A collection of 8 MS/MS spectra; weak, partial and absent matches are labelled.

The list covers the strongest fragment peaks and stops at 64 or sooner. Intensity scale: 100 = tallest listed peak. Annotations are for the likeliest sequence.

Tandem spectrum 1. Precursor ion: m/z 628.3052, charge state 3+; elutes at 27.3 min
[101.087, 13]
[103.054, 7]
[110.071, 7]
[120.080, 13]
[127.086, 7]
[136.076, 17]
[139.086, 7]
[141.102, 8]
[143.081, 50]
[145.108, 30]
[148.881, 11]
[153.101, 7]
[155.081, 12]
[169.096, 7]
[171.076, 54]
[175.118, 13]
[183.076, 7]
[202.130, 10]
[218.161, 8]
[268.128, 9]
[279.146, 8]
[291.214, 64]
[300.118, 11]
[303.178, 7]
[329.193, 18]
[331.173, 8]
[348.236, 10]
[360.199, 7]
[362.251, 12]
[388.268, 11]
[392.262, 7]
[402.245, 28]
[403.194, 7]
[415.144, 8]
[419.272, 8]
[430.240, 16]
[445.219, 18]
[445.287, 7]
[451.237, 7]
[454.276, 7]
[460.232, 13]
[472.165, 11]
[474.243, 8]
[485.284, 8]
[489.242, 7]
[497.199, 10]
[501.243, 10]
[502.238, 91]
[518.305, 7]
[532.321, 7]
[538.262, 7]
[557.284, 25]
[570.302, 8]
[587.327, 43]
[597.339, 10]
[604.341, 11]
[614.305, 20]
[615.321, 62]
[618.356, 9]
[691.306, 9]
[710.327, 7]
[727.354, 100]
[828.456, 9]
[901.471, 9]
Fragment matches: 175.118 (y1+ +R) | 329.193 (y3+ +GP) | 460.232 (y4+ +M) | 557.284 (y5+ +P) | 279.146 (y5++) | 614.305 (y6+ +G) | 727.354 (y7+ +P[Oxidation]) | 202.130 (b1+ +[iTRAQ4plex]-G) | 331.173 (b2+ +E) | 445.219 (b3+ +N) | 502.238 (b4+ +G) | 615.321 (b5+ +L) | 710.327 (y7-NH3+) | 303.178 (a2+) | 474.243 (a4+) | 587.327 (a5+) | 268.128 (internal-P[Oxidation]GP) | 300.118 (internal-P[Oxidation]GE) | 145.108 (cleaved tag)
Leading candidate: [iTRAQ4plex]-GENGLP[Oxidation]GENGAP[Oxidation]GPMGPR [0.35]; alternatively something else [0.65]

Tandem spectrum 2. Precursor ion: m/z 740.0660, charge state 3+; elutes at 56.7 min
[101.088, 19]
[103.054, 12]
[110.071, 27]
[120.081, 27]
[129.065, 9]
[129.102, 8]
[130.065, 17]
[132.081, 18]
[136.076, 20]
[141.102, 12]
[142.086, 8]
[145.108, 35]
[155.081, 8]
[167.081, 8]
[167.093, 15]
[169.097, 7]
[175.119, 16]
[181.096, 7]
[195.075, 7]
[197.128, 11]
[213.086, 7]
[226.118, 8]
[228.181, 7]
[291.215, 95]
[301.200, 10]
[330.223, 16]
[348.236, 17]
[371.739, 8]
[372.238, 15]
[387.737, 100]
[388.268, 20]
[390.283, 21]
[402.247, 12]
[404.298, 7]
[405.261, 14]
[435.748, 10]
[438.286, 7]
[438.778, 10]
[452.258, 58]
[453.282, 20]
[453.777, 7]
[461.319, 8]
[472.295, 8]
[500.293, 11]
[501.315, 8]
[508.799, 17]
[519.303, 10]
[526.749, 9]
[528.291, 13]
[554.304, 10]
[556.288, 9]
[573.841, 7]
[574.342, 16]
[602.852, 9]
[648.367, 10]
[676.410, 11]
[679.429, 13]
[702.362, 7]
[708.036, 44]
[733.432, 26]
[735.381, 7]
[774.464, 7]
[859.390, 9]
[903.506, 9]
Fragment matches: 291.215 (y1+ +K[iTRAQ4plex]) | 405.261 (y2+ +N) | 519.303 (y3+ +N) | 330.223 (b3++ +[iTRAQ4plex]-K[iTRAQ4plex]LE) | 774.464 (b4+ +D) | 387.737 (b4++) | 903.506 (b5+ +E) | 452.258 (b5++) | 508.799 (b6++ +I)
Leading candidate: [iTRAQ4plex]-K[iTRAQ4plex]LEDEILVMD[Dehydrated]DQNNK[iTRAQ4plex] [0.40]; alternatively [iTRAQ4plex]-K[iTRAQ4plex]LEDEILVMDD[Dehydrated]QNNK[iTRAQ4plex] [0.40]; alternatively something else [0.20]
The site of the modification is ambiguous.
Protein's organism: Homo sapiens

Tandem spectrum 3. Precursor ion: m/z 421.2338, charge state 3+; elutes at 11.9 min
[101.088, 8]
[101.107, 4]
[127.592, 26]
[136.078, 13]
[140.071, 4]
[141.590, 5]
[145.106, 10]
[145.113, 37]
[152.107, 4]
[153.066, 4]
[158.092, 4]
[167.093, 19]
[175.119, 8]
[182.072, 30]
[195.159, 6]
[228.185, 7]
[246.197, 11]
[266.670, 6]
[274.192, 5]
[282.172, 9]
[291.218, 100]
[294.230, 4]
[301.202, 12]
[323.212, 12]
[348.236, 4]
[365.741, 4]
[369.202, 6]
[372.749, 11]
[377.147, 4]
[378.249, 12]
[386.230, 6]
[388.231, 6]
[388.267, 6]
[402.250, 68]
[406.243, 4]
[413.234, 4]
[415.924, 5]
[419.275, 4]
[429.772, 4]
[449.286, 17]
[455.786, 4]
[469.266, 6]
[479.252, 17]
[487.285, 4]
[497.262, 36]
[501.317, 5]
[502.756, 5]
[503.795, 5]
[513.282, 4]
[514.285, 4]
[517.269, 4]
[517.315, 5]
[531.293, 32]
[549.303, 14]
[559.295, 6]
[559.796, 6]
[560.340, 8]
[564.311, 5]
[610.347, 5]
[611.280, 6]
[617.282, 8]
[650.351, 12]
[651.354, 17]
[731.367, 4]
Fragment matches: 291.218 (y1+ +K[iTRAQ4plex]) | 549.303 (y3+ +EE) | 650.351 (y4+ +T) | 282.172 (b1+ +[iTRAQ4plex]-H) | 141.590 (b1++) | 369.202 (b2+ +S) | 497.262 (b3+ +Q) | 610.347 (b4+ +L) | 274.192 (y1-NH3+) | 402.250 (y2-H2O+) | 531.293 (y3-H2O+) | 479.252 (b3-H2O+) | 469.266 (a3+) | 651.354 (y4+ iso1)
Leading candidate: [iTRAQ4plex]-HSQLTEEK[iTRAQ4plex] selected as M+2 [0.98]
Protein's organism: Homo sapiens | Residues the ladder does not order: none

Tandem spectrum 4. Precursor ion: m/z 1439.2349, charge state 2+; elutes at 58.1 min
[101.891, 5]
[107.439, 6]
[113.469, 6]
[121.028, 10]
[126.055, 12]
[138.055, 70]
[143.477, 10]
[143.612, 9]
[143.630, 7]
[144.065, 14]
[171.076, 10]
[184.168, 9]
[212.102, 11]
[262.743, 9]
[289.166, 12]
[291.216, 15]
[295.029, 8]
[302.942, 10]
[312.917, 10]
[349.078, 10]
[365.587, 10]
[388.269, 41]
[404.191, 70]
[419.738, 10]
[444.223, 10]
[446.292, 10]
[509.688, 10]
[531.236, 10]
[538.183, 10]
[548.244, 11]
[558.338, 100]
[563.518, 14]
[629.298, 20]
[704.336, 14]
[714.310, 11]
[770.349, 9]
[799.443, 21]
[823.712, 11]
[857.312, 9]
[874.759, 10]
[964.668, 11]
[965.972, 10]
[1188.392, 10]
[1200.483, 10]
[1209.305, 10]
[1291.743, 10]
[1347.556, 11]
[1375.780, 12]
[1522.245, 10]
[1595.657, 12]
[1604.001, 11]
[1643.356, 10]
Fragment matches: 291.216 (y1+ +K[iTRAQ4plex]) | 388.269 (y2+ +P) | 558.338 (y4+ +P[Oxidation]G) | 799.443 (y7+ +P[Oxidation]GA) | 289.166 (b2+ +[iTRAQ4plex]-GS) | 404.191 (b3+ +D) | 548.244 (b5+ +GS) | 704.336 (b7+ +VG) | 629.298 (b6-H2O+)
Leading candidate: [iTRAQ4plex]-GSDGSVGPVGPAGPIGSAGPP[Oxidation]GFP[Oxidation]GAP[Oxidation]GPK[iTRAQ4plex] [0.30]; alternatively something else [0.70]

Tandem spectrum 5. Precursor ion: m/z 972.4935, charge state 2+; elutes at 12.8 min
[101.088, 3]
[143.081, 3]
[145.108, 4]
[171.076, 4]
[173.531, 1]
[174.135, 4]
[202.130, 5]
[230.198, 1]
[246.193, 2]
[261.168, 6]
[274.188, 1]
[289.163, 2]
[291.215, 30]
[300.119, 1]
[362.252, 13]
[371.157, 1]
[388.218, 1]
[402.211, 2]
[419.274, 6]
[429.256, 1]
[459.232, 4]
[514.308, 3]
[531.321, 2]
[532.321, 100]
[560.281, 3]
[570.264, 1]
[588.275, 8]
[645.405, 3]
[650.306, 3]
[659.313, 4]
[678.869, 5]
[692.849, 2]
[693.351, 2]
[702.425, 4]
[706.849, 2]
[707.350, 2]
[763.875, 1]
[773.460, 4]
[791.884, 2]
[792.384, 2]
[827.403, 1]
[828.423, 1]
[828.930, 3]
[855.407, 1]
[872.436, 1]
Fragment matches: 291.215 (y1+ +K[iTRAQ4plex]) | 362.252 (y2+ +A) | 419.274 (y3+ +G) | 532.321 (y4+ +P[Oxidation]) | 645.405 (y5+ +L) | 702.425 (y6+ +G) | 773.460 (y7+ +A) | 678.869 (y13++) | 828.423 (y16++ +P[Oxidation]GE) | 202.130 (b1+ +[iTRAQ4plex]-G) | 289.163 (b2+ +S) | 402.211 (b3+ +P[Oxidation]) | 459.232 (b4+ +G) | 588.275 (b5+ +E) | 659.313 (b6+ +A) | 872.436 (b8+ +GR) | 650.306 (b13++) | 706.849 (b14++ +L) | 791.884 (b16++ +P[Oxidation]G) | 827.403 (b17++ +A) | 274.188 (y1-NH3+) | 514.308 (y4-H2O+) | 570.264 (b5-H2O+) | 855.407 (b8-NH3+) | 174.135 (a1+) | 261.168 (a2+) | 560.281 (a5+) | 143.081 (internal-P[Oxidation]G-CO) | 171.076 (internal-P[Oxidation]G) | 300.119 (internal-P[Oxidation]GE) | 371.157 (internal-P[Oxidation]GEA) | 145.108 (cleaved tag) | 707.350 (b14++ iso1) | 792.384 (b16++ iso1) | 828.930 (y16++ iso1)
Leading candidate: [iTRAQ4plex]-GSP[Oxidation]GEAGRP[Oxidation]GEAGLP[Oxidation]GAK[iTRAQ4plex] [0.40]; alternatively something else [0.60]

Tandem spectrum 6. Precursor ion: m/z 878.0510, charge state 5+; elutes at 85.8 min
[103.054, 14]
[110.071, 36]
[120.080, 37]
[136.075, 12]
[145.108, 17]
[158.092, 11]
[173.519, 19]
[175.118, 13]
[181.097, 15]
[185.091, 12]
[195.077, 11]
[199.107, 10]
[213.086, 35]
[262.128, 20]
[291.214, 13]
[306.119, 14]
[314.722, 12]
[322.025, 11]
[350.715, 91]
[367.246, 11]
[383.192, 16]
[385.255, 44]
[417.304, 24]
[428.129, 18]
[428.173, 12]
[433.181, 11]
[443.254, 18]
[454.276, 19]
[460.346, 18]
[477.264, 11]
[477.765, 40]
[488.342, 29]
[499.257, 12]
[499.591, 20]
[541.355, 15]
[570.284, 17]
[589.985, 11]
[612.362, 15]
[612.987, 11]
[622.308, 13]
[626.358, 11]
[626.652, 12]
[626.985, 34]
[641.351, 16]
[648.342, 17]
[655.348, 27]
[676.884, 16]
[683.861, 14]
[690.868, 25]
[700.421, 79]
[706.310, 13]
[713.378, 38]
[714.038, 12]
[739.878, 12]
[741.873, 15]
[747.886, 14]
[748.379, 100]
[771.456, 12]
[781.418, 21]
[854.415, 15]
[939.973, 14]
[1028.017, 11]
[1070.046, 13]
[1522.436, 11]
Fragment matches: 175.118 (y1+ +R) | 385.255 (y3+ +PI) | 541.355 (y4+ +R) | 612.362 (y10++) | 676.884 (y11++ +E) | 417.304 (b1+ +[iTRAQ4plex]-K[iTRAQ4plex]) | 488.342 (b2+ +A) | 700.421 (b4+ +PD) | 350.715 (b4++) | 771.456 (b5+ +A) | 443.254 (b7++ +GG) | 655.348 (b10++ +C[Propionamide]LH) | 690.868 (b11++ +A) | 748.379 (b12++ +D) | 499.257 (b12+++) | 854.415 (b14++ +PD) | 626.652 (b16+++ +LG) | 158.092 (y1-NH3+) | 367.246 (y3-H2O+) | 460.346 (a2+) | 181.097 (internal-PT-H2O) | 185.091 (internal-PD-CO) | 199.107 (internal-PT) | 213.086 (internal-PD) | 383.192 (internal-PDLG) | 110.071 (imm H) | 145.108 (cleaved tag) | 499.591 (b12+++ iso1)
Leading candidate: [iTRAQ4plex]-K[iTRAQ4plex]APDAGGC[Propionamide]LHADPDLGVLC[Carbamidomethyl]PTGC[Carbamidomethyl]QLQEALLQQERPIR [0.40]; alternatively something else [0.60]

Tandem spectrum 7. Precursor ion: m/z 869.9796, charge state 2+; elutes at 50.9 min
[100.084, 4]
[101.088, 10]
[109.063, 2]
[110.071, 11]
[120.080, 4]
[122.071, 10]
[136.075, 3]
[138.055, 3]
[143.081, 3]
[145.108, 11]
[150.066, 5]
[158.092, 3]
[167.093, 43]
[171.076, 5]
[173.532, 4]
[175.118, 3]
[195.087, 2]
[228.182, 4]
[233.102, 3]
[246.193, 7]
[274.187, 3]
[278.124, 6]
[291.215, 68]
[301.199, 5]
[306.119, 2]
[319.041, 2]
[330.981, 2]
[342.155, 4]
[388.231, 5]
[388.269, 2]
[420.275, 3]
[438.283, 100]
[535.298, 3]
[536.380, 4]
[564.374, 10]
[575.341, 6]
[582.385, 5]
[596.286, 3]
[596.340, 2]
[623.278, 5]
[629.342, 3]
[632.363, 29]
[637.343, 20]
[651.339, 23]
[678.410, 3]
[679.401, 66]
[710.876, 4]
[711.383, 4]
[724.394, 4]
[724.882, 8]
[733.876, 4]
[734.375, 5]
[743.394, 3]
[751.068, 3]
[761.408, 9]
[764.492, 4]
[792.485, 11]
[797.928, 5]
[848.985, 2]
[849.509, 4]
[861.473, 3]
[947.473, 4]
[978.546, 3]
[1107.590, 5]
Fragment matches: 291.215 (y1+ +K[iTRAQ4plex]) | 438.283 (y2+ +F) | 632.363 (y3+ +H[Carbamidomethyl]) | 761.408 (y4+ +E) | 947.473 (y6+ +GE) | 724.394 (y9++ +K[iTRAQ4plex]DL) | 564.374 (b2+ +[iTRAQ4plex]-FK[iTRAQ4plex]) | 679.401 (b3+ +D) | 792.485 (b4+ +L) | 849.509 (b5+ +G) | 978.546 (b6+ +E) | 1107.590 (b7+ +E) | 651.339 (b8++ +H[Carbamidomethyl]) | 274.187 (y1-NH3+) | 420.275 (y2-H2O+) | 743.394 (y4-H2O+) | 536.380 (a2+) | 764.492 (a4+) | 342.155 (internal-H[Carbamidomethyl]F) | 388.231 (internal-K[iTRAQ4plex]D) | 110.071 (imm H) | 120.080 (imm F) | 145.108 (cleaved tag)
Leading candidate: [iTRAQ4plex]-FK[iTRAQ4plex]DLGEEH[Carbamidomethyl]FK[iTRAQ4plex] [0.75]; alternatively something else [0.25]

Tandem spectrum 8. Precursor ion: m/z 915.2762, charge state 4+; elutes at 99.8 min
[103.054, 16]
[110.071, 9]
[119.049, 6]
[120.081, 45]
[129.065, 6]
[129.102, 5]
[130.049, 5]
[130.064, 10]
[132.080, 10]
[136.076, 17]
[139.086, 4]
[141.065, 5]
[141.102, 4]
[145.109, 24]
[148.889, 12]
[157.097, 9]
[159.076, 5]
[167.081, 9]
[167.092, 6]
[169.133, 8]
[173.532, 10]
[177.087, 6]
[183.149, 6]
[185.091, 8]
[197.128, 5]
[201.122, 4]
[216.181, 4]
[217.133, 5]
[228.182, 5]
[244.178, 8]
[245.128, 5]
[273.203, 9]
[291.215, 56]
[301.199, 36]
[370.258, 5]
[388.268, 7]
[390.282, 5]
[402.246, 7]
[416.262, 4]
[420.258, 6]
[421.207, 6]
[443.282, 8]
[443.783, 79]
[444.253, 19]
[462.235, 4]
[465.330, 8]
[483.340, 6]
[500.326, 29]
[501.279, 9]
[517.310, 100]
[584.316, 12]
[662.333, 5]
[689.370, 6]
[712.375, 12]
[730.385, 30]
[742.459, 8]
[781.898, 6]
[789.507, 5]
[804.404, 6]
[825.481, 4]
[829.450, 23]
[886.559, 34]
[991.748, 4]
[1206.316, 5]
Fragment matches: 291.215 (y1+ +K[iTRAQ4plex]) | 420.258 (y2+ +E) | 517.310 (y3+ +P) | 789.507 (y4+ +K[iTRAQ4plex]) | 886.559 (y5+ +P) | 443.783 (y5++) | 500.326 (y6++ +L) | 244.178 (b1+ +[iTRAQ4plex]-V) | 444.253 (b3+ +AE) | 501.279 (b4+ +G) | 730.385 (b6+ +TQ) | 829.450 (b7+ +V) | 273.203 (y1-H2O+) | 402.246 (y2-H2O+) | 584.316 (b5-H2O+) | 712.375 (b6-H2O+) | 216.181 (a1+) | 416.262 (a3+) | 141.065 (internal-GT-H2O) | 159.076 (internal-GT) | 217.133 (internal-PF-CO) | 245.128 (internal-PF) | 370.258 (internal-PK[iTRAQ4plex]) | 483.340 (internal-LPK[iTRAQ4plex]) | 689.370 (internal-PFK[iTRAQ4plex]GD) | 804.404 (internal-PFK[iTRAQ4plex]GDD) | 120.081 (imm F) | 145.109 (cleaved tag)
Leading candidate: [iTRAQ4plex]-VAEGTQVLELPFK[iTRAQ4plex]GDDITMVLILPK[iTRAQ4plex]PEK[iTRAQ4plex] selected as M+1 [0.90]
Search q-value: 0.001 | Protein's organism: Homo sapiens | Residues the ladder does not order: A2-E3, T5-Q6, L8-I22

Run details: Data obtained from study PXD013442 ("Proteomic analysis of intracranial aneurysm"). Sampled organism(s): Homo sapiens. Recorded for this sample: material: brain vessel tissue; groups in itraq mix: control and three intracranial aneurysm subgroups (pooled). Peptides were produced with trypsin as the protease. Note that the data were acquired on LTQ Orbitrap with HCD fragmentation.